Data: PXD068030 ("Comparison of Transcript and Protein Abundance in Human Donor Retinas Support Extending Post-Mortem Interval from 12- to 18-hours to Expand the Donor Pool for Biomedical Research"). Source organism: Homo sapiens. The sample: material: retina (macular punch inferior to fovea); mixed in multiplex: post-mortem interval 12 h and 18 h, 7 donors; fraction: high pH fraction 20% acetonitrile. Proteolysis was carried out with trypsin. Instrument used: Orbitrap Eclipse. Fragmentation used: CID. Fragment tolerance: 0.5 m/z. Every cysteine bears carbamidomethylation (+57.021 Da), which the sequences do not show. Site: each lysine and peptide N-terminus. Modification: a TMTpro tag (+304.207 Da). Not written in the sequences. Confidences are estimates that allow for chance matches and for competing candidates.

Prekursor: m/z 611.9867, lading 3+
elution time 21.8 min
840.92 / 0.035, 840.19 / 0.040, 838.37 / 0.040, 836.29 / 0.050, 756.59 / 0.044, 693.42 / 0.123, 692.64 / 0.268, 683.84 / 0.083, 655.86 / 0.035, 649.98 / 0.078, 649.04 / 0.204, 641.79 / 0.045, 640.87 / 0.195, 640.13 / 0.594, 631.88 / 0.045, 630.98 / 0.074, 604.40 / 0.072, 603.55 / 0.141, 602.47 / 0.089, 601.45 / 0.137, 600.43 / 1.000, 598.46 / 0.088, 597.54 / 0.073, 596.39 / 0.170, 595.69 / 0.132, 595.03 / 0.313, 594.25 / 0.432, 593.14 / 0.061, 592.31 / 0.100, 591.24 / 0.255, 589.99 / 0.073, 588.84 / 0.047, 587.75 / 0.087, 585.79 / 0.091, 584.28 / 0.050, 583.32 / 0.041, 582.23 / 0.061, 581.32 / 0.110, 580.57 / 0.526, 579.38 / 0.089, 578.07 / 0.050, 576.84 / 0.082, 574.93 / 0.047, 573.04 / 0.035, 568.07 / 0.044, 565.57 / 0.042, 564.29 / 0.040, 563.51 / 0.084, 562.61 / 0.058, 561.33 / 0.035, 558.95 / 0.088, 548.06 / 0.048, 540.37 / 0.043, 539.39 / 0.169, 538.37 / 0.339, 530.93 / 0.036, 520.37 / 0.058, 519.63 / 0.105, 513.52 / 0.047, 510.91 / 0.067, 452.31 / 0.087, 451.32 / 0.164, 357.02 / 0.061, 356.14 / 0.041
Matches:
1) SSDNQSGGSTASK: 0.98
Modifications: only the fixed ones | Elemental formula: C61[13C]14H126N18[15N]4O30 | Theoretical neutral mass: 1832.9361 Da | Backbone bonds with an ion: 4 of 12 | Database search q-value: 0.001 | Protein match: ATP-dependent RNA helicase DDX3X (DDX3X, O00571) | Location: 23-35
Peak annotations:
  451.32 y1
  519.63 b8(2+)
  520.37 y2-H2O
  538.37 y2
  594.25 b3
  640.13 b11-H2O(2+)
  649.04 b11(2+)
  692.64 b12(2+)